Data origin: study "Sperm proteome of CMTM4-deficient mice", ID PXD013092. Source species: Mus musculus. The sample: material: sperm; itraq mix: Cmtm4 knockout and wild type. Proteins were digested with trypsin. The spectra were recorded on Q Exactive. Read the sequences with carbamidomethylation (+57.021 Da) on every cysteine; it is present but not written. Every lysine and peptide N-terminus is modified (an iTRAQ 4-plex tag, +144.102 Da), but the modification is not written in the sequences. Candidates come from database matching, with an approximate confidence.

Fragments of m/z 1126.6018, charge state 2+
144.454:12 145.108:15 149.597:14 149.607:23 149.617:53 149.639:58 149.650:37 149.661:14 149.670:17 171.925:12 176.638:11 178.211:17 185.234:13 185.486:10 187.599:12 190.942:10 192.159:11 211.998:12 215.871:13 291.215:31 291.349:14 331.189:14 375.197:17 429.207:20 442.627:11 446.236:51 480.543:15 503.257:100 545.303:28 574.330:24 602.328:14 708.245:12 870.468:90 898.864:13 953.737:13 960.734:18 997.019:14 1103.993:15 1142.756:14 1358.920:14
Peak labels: 545.303 (y5), 870.468 (y8), 375.197 (b2), 446.236 (b3), 503.257 (b4), 602.328 (b5), 429.207 (y4-NH3), 574.330 (a5), 145.108 (intact tag)
Rank 1: TEAGVPLVDIQDPVEVPSSR
Probability: 0.90
Modifications: only the fixed ones | Calculated mass: 2251.1818 Da | Explained intensity: 40% | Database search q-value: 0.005 | Protein's organism: Mus musculus